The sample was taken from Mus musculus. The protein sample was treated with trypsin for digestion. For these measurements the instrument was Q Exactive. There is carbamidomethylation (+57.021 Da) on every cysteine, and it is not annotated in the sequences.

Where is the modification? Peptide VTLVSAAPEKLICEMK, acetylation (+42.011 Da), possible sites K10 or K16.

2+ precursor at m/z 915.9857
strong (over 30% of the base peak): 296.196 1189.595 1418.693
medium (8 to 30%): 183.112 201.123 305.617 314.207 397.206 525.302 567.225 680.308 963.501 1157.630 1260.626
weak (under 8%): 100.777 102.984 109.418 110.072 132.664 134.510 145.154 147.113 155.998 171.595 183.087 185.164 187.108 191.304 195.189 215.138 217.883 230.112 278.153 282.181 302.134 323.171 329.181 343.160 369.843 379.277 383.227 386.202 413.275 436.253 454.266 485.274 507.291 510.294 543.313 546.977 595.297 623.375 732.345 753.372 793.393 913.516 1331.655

The observation of y4 at 567.225, y5 at 680.308 and y6 at 793.393 is consistent with K10 and inconsistent with K16. The modification is assigned to K10: VTLVSAAPEK(ac)LICEMK.

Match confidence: 99%
Ions assigned: y1 = 147.113 | b2-H2O = 183.112 | int. VS = 187.108 | b2 = 201.123 | int. TL = 215.138 | int. SAA = 230.112 | y2 = 278.153 | b3-H2O = 296.196 | b3 = 314.207 | int. VSAA = 329.181 | int. PEK(ac) = 397.206 | b4 = 413.275 | int. PEK(ac)L = 510.294 | y4 = 567.225 | y9++ = 595.297 | int. PEK(ac)LI = 623.375 | y5 = 680.308 | y6 = 793.393 | y7 = 963.501 | y9 = 1189.595 | y10 = 1260.626 | y11 = 1331.655 | y12 = 1418.693